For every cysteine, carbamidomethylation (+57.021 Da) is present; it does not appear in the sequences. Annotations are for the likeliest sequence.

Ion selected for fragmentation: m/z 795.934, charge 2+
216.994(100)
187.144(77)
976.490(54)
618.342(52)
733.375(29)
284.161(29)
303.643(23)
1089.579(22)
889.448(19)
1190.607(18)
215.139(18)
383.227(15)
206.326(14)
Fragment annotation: 187.144 -> a2; 215.139 -> b2; 284.161 -> b3-H2O; 383.227 -> b4-H2O; 618.342 -> y6; 733.375 -> y7; 889.448 -> y9; 976.490 -> y10; 1089.579 -> y11; 1190.607 -> y12
Best hit: TISVTLSGVDGATEIK
Confidence: 0.90
Modified residues: none; Formula: C68H119N17O26; Calculated monoisotopic mass: 1589.8512 Da; Share of listed intensity explained: 71%; Protein match: Phosphoglucomutase (IGS65_002860, A0AAX1K4R5); Taxon: Streptococcus mutans; Precursor neutral mass: 1589.853 Da; Residues the ladder does not order: T1-I2, S3-V4, G8-V9, G11-K16

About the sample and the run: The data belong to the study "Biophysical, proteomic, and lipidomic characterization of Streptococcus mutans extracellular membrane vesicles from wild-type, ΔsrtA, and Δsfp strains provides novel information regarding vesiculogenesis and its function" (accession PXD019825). The sample was taken from Streptococcus mutans serotype C. Recorded for this sample: material: cytoplasmic membrane; medium: Terleckyj defined medium; genotype: sfp deletion. Digest: trypsin. These spectra were measured on Q Exactive HF.